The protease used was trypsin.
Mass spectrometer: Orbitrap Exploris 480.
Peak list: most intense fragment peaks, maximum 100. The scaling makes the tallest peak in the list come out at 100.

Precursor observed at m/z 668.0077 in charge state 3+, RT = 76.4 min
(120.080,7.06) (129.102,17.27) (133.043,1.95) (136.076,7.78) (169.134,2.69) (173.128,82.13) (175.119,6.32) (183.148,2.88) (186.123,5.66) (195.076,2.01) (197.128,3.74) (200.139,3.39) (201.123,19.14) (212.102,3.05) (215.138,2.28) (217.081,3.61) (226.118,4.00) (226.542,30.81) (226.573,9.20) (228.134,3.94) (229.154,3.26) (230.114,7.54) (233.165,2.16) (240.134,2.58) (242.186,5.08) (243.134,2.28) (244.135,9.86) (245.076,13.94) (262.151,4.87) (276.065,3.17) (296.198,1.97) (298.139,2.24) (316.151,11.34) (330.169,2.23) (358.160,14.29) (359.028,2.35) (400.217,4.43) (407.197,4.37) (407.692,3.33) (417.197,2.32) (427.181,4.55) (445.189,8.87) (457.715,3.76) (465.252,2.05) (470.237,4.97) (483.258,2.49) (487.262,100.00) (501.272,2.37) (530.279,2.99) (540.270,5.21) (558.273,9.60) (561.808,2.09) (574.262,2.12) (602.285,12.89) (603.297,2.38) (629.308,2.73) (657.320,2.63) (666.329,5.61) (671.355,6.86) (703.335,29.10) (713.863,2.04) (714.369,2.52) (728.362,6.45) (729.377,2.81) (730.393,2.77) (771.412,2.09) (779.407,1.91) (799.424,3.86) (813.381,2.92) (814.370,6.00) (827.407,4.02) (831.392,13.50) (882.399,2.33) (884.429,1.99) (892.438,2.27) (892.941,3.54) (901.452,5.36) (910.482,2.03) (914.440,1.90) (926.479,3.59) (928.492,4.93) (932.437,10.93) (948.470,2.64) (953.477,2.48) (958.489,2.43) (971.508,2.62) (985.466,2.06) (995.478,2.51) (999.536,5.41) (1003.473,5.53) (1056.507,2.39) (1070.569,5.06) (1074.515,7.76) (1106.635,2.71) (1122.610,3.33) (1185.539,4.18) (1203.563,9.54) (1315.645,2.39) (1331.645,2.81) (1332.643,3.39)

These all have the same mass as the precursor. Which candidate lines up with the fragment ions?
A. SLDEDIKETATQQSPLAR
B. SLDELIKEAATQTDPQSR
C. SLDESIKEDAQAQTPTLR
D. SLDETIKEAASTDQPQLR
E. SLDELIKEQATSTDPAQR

The answer is SLDELIKEAATQTDPQSR, option B.

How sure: 0.99
Fragment assignments: {"y(1)": 175.119, "y(2)": 262.151, "y(4)": 487.262, "y(4) 2+": 244.135, "y(5)": 602.285, "y(6)": 703.335, "y(7)": 831.392, "y(8)": 932.437, "y(9)": 1003.473, "y(10)": 1074.515, "y(11)": 1203.563, "y(12)": 1331.645, "y(12) 2+": 666.329, "y(14) 2+": 779.407, "y(16) 2+": 901.452, "b(2)": 201.123, "b(3)": 316.151, "b(4)": 445.189, "b(5)": 558.273, "b(6)": 671.355, "b(8)": 928.492, "b(9)": 999.536, "b(10)": 1070.569, "b(17) 2+": 914.440, "y(4)-NH3": 470.237, "y(7)-H2O": 813.381, "y(7)-NH3": 814.370, "y(7)-H2O 2+": 407.197, "y(7)-NH3 2+": 407.692, "y(8)-H2O 2+": 457.715, "y(9)-H2O": 985.466, "y(10)-H2O": 1056.507, "y(11)-H2O": 1185.539, "y(12)-H2O 2+": 657.320, "y(13)-H2O 2+": 713.863, "y(13)-NH3 2+": 714.369, "y(16)-H2O 2+": 892.438, "y(16)-NH3 2+": 892.941, "b(3)-H2O": 298.139, "b(4)-H2O": 427.181, "b(5)-H2O": 540.270, "b(8)-H2O": 910.482, "a(2)": 173.128, "a(4)": 417.197, "a(5)": 530.279, "internal-TQ-H2O": 212.102, "internal-EL-CO": 215.138, "internal-TD": 217.081, "internal-PQ": 226.118, "internal-TQ": 230.114, "internal-IK": 242.186, "internal-EL": 243.134, "internal-DE": 245.076, "internal-LDE": 358.160, "internal-KEAA": 400.217, "y(12) isotope": 1332.643}